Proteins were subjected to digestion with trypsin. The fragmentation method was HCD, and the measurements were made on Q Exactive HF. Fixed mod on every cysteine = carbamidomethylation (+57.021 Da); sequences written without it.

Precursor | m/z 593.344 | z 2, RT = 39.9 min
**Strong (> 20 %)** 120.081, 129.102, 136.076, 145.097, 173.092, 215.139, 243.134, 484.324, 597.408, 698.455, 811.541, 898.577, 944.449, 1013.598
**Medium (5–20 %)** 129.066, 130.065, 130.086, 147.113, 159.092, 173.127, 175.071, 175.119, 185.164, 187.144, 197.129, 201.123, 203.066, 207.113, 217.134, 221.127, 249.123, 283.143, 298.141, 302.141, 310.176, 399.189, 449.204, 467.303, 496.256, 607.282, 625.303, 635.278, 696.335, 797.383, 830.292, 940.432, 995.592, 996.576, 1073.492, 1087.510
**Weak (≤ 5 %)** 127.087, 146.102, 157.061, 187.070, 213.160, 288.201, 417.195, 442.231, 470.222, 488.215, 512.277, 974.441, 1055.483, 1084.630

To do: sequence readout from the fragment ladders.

The precursor has m/z 593.344 and charge 2+, which gives a neutral mass of 1184.673 Da.

Reading the y ions from the C-terminus, with water plus a proton (19.018) as the start:
y1 175.119: +156.101 = R
y2 288.201: +113.082 = L/I
y4 484.324: +196.123 = perhaps P + V (order unknown)
y5 597.408: +113.084 = L/I
y6 698.455: +101.047 = T
y7 811.541: +113.086 = L/I
y8 898.577: +87.036 = S
y9 1013.598: +115.021 = possibly D
y10 1084.630: +71.032 = A
Final y -> MH+: 101.05 = T

Reading, N- to C-terminus: TA[115.021 Da]SLTL[196.123 Da]LR (unresolved stretches are given as masses). Each L may be isoleucine.

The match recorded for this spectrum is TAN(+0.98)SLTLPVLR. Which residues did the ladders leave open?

115.021 Da is N(+0.98), whose residues add up to 115.027.
196.123 Da is PV, whose residues add up to 196.121.
Total: 1184.676 Da calculated, 1184.673 Da from the precursor.

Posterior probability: 99%
Assignments: a2+ at 145.097, a2+ M+1 at 146.102, b2+ at 173.092, SL-CO internal at 173.127, N(+0.98)S-CO internal at 175.071, y1+ at 175.119, VL-CO internal at 185.164, AN(+0.98) internal at 187.070, LT-CO internal at 187.144, PV internal at 197.129, SL internal at 201.123, N(+0.98)S internal at 203.066, VL internal at 213.160, LT internal at 215.139, y2+ at 288.201, N(+0.98)SLT internal at 417.195, b5-H2O+ at 470.222, y4+ at 484.324, y5+ at 597.408, y6+ at 698.455, y7+ at 811.541, y8+ at 898.577, y9-H2O+ at 995.592, y9-NH3+ at 996.576, y9+ at 1013.598, y10+ at 1084.630